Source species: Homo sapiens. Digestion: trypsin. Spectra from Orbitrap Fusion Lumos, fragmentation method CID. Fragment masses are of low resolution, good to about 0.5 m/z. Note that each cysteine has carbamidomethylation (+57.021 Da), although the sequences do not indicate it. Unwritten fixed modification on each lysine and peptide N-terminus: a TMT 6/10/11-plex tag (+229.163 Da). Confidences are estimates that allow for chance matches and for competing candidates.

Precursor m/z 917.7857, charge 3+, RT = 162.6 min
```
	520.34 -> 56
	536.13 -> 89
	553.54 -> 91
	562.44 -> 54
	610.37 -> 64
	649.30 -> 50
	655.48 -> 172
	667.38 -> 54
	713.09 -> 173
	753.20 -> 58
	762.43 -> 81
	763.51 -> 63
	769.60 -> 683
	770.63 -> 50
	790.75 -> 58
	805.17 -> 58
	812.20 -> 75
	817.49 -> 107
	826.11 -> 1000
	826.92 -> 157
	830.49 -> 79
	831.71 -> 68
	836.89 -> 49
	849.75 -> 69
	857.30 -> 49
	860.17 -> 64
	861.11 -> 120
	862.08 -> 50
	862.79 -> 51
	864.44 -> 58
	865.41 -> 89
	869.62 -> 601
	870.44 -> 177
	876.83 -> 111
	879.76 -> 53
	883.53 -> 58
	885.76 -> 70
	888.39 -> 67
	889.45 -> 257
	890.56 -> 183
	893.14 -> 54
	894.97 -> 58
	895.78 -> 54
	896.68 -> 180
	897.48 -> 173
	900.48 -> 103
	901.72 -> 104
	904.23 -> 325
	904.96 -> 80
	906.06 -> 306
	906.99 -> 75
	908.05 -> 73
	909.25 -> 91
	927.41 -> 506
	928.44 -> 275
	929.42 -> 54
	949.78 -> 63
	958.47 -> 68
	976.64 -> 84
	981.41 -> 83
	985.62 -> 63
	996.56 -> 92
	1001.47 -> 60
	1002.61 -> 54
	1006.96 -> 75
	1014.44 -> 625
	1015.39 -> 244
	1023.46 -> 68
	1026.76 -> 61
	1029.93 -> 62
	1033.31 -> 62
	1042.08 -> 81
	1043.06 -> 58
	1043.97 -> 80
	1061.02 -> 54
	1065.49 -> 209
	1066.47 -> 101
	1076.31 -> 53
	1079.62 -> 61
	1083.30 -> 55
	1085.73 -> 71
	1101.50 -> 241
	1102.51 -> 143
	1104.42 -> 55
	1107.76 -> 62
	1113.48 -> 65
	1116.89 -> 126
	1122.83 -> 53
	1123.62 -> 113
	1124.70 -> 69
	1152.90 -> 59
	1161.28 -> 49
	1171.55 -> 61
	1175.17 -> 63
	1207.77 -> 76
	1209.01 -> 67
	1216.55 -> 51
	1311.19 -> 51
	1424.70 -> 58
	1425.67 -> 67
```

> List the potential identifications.
FADQVVSFWDLLSSPYFTEDR
Match probability: 99%

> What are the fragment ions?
{"b12²⁺": 826.11, "b11²⁺": 769.60, "y8": 1014.44, "b13²⁺": 869.62, "y7": 927.41, "b14-H2O²⁺": 904.23, "y7+i": 928.44, "b6": 889.45, "y8+i": 1015.39, "y9": 1101.50, "b6+i": 890.56, "b10²⁺ or y12-H2O²⁺": 713.09, "y11-H2O²⁺ or b9²⁺": 655.48, "y9+i": 1102.51, "b17²⁺": 1116.89, "b8": 1123.62, "b7": 976.64, "y16²⁺": 981.41, "a5": 762.43, "b8+i": 1124.70, "b7-H2O": 958.47, "y14²⁺": 888.39, "b10": 1424.70, "y5": 667.38, "y5-H2O": 649.30}

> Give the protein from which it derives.
Epiplakin (EPPK1, P58107), residues 1789 to 1809.

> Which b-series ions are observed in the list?
b6, b7, b8, b10, b11, b12, b13 and b17.

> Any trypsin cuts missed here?
Missed cleavages: none.

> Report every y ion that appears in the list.
y5, y7, y8, y9, y14 and y16.